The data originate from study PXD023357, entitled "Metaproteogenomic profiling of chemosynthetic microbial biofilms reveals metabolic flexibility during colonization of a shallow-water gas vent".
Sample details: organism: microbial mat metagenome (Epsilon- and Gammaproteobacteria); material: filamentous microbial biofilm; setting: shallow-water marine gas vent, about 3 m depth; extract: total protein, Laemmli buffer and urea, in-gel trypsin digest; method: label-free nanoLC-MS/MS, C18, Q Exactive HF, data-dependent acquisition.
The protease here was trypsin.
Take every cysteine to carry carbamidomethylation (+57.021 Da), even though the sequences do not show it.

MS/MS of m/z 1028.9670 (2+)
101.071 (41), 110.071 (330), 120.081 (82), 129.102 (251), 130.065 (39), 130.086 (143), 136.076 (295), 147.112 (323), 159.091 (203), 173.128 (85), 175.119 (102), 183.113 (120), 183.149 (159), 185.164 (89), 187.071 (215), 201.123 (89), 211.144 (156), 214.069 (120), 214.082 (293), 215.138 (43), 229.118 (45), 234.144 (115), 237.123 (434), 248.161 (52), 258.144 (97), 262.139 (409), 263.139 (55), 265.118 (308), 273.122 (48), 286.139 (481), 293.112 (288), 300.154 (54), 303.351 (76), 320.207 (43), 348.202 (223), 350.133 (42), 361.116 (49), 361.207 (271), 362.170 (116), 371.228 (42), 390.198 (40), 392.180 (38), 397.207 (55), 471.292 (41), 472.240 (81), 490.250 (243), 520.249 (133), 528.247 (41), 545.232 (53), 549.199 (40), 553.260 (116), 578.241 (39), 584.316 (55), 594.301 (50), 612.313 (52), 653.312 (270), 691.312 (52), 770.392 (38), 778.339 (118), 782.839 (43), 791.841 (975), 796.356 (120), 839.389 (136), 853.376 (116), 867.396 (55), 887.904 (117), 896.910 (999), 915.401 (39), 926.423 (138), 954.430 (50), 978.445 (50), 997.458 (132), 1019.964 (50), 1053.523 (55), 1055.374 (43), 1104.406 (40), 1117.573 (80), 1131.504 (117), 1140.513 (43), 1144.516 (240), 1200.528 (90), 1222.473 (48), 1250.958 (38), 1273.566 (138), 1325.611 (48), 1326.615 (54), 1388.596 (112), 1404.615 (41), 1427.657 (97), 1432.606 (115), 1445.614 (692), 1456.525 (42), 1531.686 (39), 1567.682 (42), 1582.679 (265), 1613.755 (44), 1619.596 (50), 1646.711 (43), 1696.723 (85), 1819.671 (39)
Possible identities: {"TYPLHGDEFASWYEVDK": "high, 99%"}
Monoisotopic mass: 2055.9214 Da
Mass error: -1.0 ppm
Residues whose order the peaks leave open: E8-F9
Ion assignments:
110.071	immonium H
120.081	immonium F
129.102	y1-H2O
130.086	y1-NH3
136.076	immonium Y
147.112	y1
159.091	immonium W
183.149	PL-CO internal
201.123	EV-CO internal
211.144	PL internal
229.118	EV internal
237.123	a2
262.139	y2
265.118	b2
293.112	YE internal
348.202	PLH internal
361.207	y3
362.170	b3
392.180	YEV internal
472.240	y4-H2O
490.250	y4
520.249	PLHGD internal
584.316	a5
594.301	b5-H2O
612.313	b5
653.312	y5
782.839	y13-H2O++
791.841	y13++
839.389	y6
887.904	y15-H2O++
896.910	y15++
926.423	y7
978.445	y16++
997.458	y8
1019.964	p-H2O++
1131.504	b10
1200.528	b11-H2O
1273.566	y10
1388.596	y11
1404.615	b12
1445.614	y12
1567.682	b13
1582.679	y13
1696.723	b14